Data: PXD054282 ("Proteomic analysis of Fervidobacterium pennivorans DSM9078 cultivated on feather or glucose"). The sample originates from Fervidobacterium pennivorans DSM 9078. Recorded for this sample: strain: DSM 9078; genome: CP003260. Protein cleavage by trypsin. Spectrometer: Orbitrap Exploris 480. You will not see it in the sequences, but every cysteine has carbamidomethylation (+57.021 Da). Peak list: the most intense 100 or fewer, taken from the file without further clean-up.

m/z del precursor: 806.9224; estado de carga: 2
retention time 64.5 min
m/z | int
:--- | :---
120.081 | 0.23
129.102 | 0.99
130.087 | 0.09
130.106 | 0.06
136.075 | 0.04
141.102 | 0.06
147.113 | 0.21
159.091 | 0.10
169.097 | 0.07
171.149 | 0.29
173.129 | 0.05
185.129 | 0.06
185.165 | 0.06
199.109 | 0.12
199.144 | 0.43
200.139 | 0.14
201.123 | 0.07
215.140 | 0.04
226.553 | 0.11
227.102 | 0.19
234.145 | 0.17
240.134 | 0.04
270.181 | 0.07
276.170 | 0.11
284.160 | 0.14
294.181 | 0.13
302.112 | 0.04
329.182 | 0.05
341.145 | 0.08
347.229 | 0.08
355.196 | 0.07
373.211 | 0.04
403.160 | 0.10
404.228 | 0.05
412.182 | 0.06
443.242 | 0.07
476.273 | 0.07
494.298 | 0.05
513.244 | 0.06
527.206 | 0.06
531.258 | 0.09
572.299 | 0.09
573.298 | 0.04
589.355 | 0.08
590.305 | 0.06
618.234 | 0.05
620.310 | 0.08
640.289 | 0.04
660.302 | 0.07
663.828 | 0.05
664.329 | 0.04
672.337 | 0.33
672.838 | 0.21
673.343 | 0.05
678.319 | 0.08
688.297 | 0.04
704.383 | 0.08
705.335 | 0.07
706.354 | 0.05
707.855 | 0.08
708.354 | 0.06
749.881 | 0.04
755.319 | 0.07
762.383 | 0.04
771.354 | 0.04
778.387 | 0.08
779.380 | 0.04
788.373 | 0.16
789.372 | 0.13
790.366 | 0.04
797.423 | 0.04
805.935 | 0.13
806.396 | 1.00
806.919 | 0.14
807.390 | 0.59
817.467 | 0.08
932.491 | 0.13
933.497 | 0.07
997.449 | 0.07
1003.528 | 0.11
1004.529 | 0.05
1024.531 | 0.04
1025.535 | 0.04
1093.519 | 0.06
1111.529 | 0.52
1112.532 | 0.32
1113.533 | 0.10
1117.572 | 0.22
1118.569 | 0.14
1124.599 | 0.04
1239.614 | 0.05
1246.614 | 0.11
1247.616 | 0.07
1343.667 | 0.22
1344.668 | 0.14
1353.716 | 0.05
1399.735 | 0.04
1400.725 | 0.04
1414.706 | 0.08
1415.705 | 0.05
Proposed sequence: VVAPENADLDIEISK, near certain, 99%
Modifications: none
Precursor mass error: -3.3 ppm
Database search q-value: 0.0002
Species: Fervidobacterium pennivorans
Observed mass: 1611.830 Da
Order not shown by the fragments: none
Ion assignments: y(1)-H2O (129.102); y(1)-NH3 (130.087); y(1)-H2O 13C (130.106); y(1) (147.113); a(2) (171.149); b(2) (199.144); y(2) (234.145); b(3) (270.181); internal-PEN (341.145); y(3) (347.229); internal-APEN (412.182); y(4) (476.273); internal-PENAD (527.206); y(5) (589.355); internal-PENADL (640.289); y(12)-NH3^2 (663.828); y(12)-NH3^2 13C (664.329); y(12)^2 (672.337); y(12)^2 13C (672.838); y(12)^2 13C2 (673.343); y(6) (704.383); y(13)^2 (707.855); y(13)^2 13C (708.354); precursor^2 (806.919); y(7) (817.467); y(8) (932.491); y(8) 13C (933.497); y(9) (1003.528); y(9) 13C (1004.529); y(10) (1117.572); y(10) 13C (1118.569); y(11) (1246.614); y(11) 13C (1247.616); y(12) (1343.667); y(12) 13C (1344.668); y(13) (1414.706); y(13) 13C (1415.705)